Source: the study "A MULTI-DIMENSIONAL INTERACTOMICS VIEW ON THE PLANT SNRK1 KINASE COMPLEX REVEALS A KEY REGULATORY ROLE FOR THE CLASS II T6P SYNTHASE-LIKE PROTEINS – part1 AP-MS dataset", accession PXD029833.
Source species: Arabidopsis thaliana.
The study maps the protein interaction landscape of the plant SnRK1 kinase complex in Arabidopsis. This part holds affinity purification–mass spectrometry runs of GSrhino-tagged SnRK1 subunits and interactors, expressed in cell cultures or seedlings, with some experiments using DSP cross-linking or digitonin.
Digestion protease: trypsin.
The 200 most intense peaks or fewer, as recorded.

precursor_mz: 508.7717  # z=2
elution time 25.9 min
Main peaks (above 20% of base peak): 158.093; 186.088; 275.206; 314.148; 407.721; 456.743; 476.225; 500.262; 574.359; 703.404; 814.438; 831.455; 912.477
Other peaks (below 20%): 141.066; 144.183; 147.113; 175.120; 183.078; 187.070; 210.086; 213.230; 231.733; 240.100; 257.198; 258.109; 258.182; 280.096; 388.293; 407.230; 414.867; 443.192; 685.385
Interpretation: NAQEGEIKK 0.99
PTMs: none; Precursor mass error: -1.0 ppm; Explained intensity: 81%; Cleavages seen: 6 of 8; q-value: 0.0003
Fragment annotation: 147.113 is y_1, 158.093 is a_2, 186.088 is b_2, 187.070 is int EG, 240.100 is int QE-H2O, 257.198 is y_2-H2O, 258.109 is int QE, 258.182 is y_2-NH3, 275.206 is y_2, 314.148 is b_3, 388.293 is y_3, 407.230 is y_7-H2O++, 407.721 is y_7-NH3++, 443.192 is b_4, 500.262 is parent-NH3++, 574.359 is y_5, 685.385 is y_6-H2O, 703.404 is y_6, 814.438 is y_7-NH3, 831.455 is y_7